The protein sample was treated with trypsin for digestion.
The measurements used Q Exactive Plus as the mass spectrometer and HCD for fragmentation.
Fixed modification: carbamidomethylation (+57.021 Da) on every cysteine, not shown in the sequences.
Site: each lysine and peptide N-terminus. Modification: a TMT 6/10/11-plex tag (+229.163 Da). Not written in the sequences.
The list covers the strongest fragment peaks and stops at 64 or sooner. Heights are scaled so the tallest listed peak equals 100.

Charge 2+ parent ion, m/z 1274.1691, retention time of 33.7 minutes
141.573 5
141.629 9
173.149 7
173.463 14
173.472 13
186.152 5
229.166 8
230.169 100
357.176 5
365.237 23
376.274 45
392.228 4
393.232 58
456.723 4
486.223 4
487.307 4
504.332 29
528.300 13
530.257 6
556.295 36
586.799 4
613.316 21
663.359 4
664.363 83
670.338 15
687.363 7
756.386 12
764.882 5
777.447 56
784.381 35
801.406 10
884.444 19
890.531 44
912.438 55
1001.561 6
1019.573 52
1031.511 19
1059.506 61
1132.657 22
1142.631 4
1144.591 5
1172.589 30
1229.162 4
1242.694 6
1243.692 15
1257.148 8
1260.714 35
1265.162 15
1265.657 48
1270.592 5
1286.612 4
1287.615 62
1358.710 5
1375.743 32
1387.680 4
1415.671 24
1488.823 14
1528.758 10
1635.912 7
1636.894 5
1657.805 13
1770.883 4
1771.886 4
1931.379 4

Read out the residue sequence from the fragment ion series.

The precursor appears at m/z 1274.1691 with charge 2+; its neutral mass is 2546.324 Da.

The y-ion series, read from the C-terminus, with a start of 19.018 (water plus a proton):
y1 376.274: +357.256 = K(+229.16)
y2 504.332: +128.058 = Q
y3 664.363: +160.031 = C(+57.02)
y4 777.447: +113.084 = L/I
y5 890.531: +113.084 = L/I
y6 1019.573: +129.042 = E
y7 1132.657: +113.084 = L/I
y8 1260.714: +128.057 = Q
y9 1375.743: +115.029 = D
y10 1488.823: +113.080 = L/I
Intact peptide (MH+) less the final y ion: 1058.51 = an open gap

b-ion ladder, read starting at the N-terminus, from a single proton (1.007):
b1 393.232: +392.225 = Y with the terminal +229.16
b2 556.295: +163.063 = Y
b3 613.316: +57.021 = G
b4 670.338: +57.022 = G
b5 784.381: +114.043 = N
b6 912.438: +128.057 = Q
b7 1059.506: +147.068 = F
b8 1172.589: +113.083 = L/I
b9 1287.615: +115.026 = D
b10 1415.671: +128.056 = Q
b11 1528.758: +113.087 = L/I
b12 1657.805: +129.047 = E
b13 1770.883: +113.078 = L/I

Spectrum assigned to YYGGNQFIDQIELLCQK (calc. 2546.324 Da). These steps cannot tell L from I.

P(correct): 99%
What each peak is: 230.169 whole tag, 357.176 int IDQ, 365.237 a1, 376.274 y1, 393.232 b1, 487.307 y2-NH3, 504.332 y2, 528.300 a2, 556.295 b2, 613.316 b3, 664.363 y3, 670.338 b4, 756.386 a5, 777.447 y4, 784.381 b5, 884.444 a6, 890.531 y5, 912.438 b6, 1001.561 y6-H2O, 1019.573 y6, 1031.511 a7, 1059.506 b7, 1132.657 y7, 1144.591 a8, 1172.589 b8, 1242.694 y8-H2O, 1243.692 y8-NH3, 1260.714 y8, 1265.162 prec-H2O²⁺, 1265.657 prec-NH3²⁺, 1270.592 b9-NH3, 1287.615 b9, 1358.710 y9-NH3, 1375.743 y9, 1387.680 a10, 1415.671 b10, 1488.823 y10, 1528.758 b11, 1657.805 b12, 1770.883 b13, 1771.886 b13 13C